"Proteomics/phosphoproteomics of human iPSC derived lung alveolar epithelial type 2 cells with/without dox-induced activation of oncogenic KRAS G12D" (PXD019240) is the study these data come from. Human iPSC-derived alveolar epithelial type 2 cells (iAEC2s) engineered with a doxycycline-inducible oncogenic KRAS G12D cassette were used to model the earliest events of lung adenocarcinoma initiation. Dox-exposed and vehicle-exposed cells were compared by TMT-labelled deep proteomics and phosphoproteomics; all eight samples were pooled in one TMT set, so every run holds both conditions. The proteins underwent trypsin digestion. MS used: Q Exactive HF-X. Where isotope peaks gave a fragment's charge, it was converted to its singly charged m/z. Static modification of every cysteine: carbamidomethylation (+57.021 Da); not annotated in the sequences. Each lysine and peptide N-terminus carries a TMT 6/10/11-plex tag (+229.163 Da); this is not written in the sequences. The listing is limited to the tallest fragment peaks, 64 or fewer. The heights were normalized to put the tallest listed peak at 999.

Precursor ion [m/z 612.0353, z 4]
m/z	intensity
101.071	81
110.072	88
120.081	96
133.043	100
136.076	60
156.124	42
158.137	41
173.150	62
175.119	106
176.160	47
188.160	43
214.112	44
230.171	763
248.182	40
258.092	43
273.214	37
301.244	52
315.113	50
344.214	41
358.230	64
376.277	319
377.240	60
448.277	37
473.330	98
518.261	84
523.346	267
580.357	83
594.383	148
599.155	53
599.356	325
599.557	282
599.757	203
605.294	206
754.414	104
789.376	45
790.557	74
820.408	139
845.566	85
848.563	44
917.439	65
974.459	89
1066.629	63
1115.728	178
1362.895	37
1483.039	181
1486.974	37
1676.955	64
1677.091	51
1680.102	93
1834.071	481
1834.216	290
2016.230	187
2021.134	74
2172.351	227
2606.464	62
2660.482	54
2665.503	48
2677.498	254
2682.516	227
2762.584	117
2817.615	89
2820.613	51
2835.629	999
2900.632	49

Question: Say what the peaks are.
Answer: 376.28 y1, 523.35 y2, 594.38 y3, 754.41 y4, 358.23 b1, 518.26 b2, 605.29 b3, 789.38 b5, 917.44 b6, 974.46 b7, 101.07 Q immonium, 120.08 F immonium, 133.04 C(cam) immonium, 230.17 intact tag

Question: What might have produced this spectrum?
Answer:
#1 QCSPSQGPCCTAQCAFK (0.99)